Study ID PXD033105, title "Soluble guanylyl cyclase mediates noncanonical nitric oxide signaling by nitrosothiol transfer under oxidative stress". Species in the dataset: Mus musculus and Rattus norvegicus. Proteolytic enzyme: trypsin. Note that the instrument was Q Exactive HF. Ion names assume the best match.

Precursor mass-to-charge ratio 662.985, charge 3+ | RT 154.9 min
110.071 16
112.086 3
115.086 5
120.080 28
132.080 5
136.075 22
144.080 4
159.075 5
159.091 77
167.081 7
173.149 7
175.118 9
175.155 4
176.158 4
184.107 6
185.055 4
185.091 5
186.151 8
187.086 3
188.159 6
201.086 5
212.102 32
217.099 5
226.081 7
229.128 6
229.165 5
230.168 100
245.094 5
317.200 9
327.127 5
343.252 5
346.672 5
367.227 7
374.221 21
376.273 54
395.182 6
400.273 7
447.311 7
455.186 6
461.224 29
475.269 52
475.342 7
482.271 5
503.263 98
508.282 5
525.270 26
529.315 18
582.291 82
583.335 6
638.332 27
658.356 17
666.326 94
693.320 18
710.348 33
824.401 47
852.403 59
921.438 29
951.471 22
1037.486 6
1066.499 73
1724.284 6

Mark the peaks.
  376.27 y1
  525.27 y2
  582.29 y3
  710.35 y4
  921.44 y6
  461.22 y6(2+)
  317.20 b1
  374.22 b2
  503.26 b3
  666.33 b4
  852.40 b5
  951.47 b6
  1066.50 b7
  693.32 y4-17
  475.27 a3
  638.33 a4
  184.11 internal PN-28
  212.10 internal PN
  327.13 internal DPN
  455.19 internal DPNQ
  136.08 immonium Y
  159.09 immonium W
  230.17 cleaved tag

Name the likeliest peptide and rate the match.
(+229.16)-SGEYWVDPNQGC(+45.99)K(+229.16) 99%

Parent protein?
Collagen alpha-1(III) chain (Col3a1, P08121, Mus musculus), residues 1272 to 1284 (other genes whose proteins hold it: 1).